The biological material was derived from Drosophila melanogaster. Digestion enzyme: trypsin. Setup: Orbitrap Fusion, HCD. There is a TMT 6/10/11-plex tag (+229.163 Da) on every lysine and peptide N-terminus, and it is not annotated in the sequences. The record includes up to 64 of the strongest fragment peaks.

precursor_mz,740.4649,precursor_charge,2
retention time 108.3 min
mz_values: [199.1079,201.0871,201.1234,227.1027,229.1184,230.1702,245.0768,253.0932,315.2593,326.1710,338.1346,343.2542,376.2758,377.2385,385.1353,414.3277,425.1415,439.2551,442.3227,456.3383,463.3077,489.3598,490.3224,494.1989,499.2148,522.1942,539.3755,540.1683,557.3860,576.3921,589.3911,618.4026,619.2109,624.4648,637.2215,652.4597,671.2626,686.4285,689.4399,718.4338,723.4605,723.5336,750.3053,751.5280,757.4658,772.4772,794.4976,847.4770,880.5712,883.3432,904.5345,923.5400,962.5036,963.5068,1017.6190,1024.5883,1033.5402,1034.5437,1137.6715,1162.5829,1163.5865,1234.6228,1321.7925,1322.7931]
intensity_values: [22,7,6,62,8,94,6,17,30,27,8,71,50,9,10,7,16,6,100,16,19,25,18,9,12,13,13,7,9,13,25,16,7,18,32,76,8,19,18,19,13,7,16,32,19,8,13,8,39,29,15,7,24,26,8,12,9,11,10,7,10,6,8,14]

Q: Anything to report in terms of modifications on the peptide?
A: No, nothing to report.

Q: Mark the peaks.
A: y1 +K (376.28) | y2 +S (463.31) | y3 +L (576.39) | y4 +F (723.46) | y5 +A (794.50) | y6 +E (923.54) | y7 +T (1024.59) | y8 +L (1137.67) | b1 +L (343.25) | b2 +L (456.34) | b3 +T (557.39) | b4 +E (686.43) | b5 +A (757.47) | b6 +F (904.53) | b7 +L (1017.62) | b3-H2O (539.38) | a1 (315.26) | whole tag (230.17)

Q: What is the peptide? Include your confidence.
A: LLTEAFLSK
Assignment confidence: near certain, 99%